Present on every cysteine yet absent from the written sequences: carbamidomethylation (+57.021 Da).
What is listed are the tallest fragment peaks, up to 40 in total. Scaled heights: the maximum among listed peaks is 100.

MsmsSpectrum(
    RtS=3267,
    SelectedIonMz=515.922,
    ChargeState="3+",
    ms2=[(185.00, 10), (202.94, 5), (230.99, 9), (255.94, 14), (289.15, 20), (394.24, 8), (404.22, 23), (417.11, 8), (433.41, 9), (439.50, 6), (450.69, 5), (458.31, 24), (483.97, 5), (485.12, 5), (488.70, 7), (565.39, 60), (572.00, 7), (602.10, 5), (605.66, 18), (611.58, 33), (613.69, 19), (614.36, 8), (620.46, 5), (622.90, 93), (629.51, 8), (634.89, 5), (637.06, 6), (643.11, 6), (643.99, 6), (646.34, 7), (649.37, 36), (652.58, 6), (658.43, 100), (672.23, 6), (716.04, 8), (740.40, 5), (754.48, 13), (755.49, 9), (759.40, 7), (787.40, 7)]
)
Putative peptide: DS(fo)ADTLRLELDGGR
Confidence: 0.75
Could also be: (fo)-DSADTLRLELDGGR, probability 0.10
The peaks do not settle the modification site.
Peak annotations under the best match: 230.99 (b2) | 289.15 (y3) | 394.24 (b7++) | 404.22 (y4) | 417.11 (b4) | 450.69 (b8++) | 458.31 (y8++) | 565.39 (y10++) | 572.00 (b10++) | 622.90 (y11++) | 629.51 (b11++) | 646.34 (y6) | 658.43 (y12++) | 716.04 (y13++) | 759.40 (y7) | 787.40 (b7)

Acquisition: The study covers Mus musculus and Rattus norvegicus. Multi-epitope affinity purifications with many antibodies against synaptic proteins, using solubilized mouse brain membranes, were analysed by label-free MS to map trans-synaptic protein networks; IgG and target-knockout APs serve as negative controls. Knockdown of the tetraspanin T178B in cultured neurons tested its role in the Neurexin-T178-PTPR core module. Sample conditions: material: brain membrane fraction; treatment: affinity purification with anti-NRX3; method: Orbitrap Elite, CID top10. Proteins were cut into peptides with trypsin. Fragments were measured at unit resolution, so match them within 0.5 m/z.